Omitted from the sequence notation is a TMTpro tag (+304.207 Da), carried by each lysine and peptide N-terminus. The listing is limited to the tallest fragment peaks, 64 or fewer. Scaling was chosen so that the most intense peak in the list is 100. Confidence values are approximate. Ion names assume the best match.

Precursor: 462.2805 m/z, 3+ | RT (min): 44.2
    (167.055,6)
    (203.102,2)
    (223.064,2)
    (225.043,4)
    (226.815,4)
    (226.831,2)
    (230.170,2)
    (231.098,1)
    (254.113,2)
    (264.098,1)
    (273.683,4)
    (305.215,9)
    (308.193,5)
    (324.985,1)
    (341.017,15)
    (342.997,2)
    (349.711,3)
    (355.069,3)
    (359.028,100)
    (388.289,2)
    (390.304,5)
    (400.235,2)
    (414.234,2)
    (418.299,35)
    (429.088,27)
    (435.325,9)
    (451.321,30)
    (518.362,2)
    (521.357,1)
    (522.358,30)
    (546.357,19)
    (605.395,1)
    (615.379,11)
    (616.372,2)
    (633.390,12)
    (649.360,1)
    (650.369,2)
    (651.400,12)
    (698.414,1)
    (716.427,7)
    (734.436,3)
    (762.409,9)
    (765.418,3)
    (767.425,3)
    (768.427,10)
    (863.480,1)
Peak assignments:
m/z 203.102: int TE-CO
m/z 231.098: int TE
m/z 305.215: intact tag
m/z 390.304: a1
m/z 418.299: b1
m/z 451.321: y1
m/z 518.362: a2
m/z 522.358: y2
m/z 546.357: b2
m/z 605.395: a3
m/z 615.379: b3-H2O
m/z 633.390: b3
m/z 651.400: y3
m/z 716.427: b4-H2O
m/z 734.436: b4
m/z 863.480: b5
Suggested sequence: LQSTEAK
Estimated confidence: confident, 99%
Could also be: none
Share of listed intensity explained: 44%
Backbone bonds with an ion: 6 of 6
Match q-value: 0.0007
Neutral mass: 1383.820 Da

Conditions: Derived from Bdellovibrio bacteriovorus HD100. Digestion was done with trypsin. Which instrument? Orbitrap Fusion Lumos.